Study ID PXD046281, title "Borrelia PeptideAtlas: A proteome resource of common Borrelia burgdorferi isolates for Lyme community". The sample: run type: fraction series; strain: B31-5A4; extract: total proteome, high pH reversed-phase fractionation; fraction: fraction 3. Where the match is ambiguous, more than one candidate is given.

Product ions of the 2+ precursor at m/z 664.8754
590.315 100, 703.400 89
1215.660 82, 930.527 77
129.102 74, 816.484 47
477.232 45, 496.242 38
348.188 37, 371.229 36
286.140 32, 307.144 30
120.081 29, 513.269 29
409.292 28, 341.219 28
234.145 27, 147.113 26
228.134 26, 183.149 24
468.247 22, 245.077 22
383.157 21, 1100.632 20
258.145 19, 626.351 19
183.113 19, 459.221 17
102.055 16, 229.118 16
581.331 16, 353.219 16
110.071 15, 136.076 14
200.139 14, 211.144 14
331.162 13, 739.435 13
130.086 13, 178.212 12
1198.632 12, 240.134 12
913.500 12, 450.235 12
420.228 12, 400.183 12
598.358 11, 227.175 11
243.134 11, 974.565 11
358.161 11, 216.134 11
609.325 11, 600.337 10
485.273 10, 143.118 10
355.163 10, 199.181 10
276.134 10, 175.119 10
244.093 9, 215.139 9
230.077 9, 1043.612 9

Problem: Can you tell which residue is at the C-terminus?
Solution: K, that is, lysine.

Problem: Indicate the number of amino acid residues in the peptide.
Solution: The peptide has 12 residues.

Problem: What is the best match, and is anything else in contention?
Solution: IN[Deamidated]GINLILENSK [0.99]

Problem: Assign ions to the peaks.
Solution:
| m/z | ion |
|---|---|
| 102.06 | immonium E |
| 129.10 | y(1)-H2O |
| 130.09 | y(1)-NH3 |
| 147.11 | y(1) |
| 199.18 | int LI-CO |
| 200.14 | int IN-CO |
| 215.14 | int LE-CO |
| 216.13 | y(2)-H2O |
| 227.18 | int LI |
| 228.13 | int IN |
| 229.12 | b(2) |
| 234.15 | y(2) |
| 243.13 | int LE |
| 244.09 | int EN |
| 258.15 | a(3) |
| 286.14 | b(3) |
| 331.16 | y(3)-NH3 |
| 341.22 | int INL |
| 348.19 | y(3) |
| 400.18 | int N[Deamidated]GIN |
| 459.22 | y(4)-H2O |
| 477.23 | y(4) |
| 485.27 | a(5) |
| 496.24 | b(5)-NH3 |
| 513.27 | b(5) |
| 590.32 | y(5) |
| 598.36 | a(6) |
| 609.33 | b(6)-NH3 |
| 626.35 | b(6) |
| 703.40 | y(6) |
| 739.44 | b(7) |
| 816.48 | y(7) |
| 913.50 | y(8)-NH3 |
| 930.53 | y(8) |
| 1043.61 | y(9) |
| 1100.63 | y(10) |
| 1198.63 | y(11)-NH3 |
| 1215.66 | y(11) |

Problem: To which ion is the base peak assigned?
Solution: m/z 590.315: y(5), the last 5 residues (LENSK), charge 1+.

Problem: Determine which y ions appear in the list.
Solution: y1, y2, y3, y4, y5, y6, y7, y8, y9, y10 and y11.